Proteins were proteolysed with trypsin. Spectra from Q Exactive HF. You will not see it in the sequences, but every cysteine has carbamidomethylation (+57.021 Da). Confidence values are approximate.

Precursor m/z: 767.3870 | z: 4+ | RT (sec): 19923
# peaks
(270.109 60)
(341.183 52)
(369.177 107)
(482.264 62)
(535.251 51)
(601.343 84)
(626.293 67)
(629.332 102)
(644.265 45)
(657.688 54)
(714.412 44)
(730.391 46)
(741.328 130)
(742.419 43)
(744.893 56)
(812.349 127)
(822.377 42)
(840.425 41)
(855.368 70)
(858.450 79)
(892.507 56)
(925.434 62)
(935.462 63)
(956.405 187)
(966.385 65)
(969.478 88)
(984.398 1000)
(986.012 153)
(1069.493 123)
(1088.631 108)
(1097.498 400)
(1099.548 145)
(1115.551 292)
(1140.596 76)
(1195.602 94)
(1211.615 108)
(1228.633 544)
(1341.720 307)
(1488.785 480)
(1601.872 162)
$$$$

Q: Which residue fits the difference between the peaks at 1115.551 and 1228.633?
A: Observed difference: 113.082. Matching residue: leucine or isoleucine (L/I). Residue mass: 113.084.

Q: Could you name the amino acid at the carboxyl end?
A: Lysine, written K.

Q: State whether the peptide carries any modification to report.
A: No, nothing to report.

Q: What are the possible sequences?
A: GDADERPNEIPGDVIFILEQQEHAVFK - 99%

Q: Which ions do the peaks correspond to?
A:
984.398	b9
1228.633	y10
1488.785	y12
1097.498	b10
1341.720	y11
1115.551	y9
956.405	a9
1601.872	y13
741.328	b7
1069.493	a10
1211.615	y10-NH3
369.177	internal-PGDV
629.332	internal-PGDVIF
969.478	y8-NH3
601.343	y5
858.450	y7
855.368	b8
626.293	b12++
966.385	b9-H2O
482.264	internal-PGDVI
270.109	internal-PGD
744.893	y12++
730.391	y6
644.265	b6
840.425	y7-H2O

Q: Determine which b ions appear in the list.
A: b6, b7, b8, b9, b10 and b12.

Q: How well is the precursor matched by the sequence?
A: Using the theoretical m/z of 767.3846, one obtains an error of +3.1 ppm.

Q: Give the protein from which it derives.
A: DnaJ domain-containing protein (BN1205_095340, A0A125YKU7, Toxoplasma gondii), residues 247 to 273.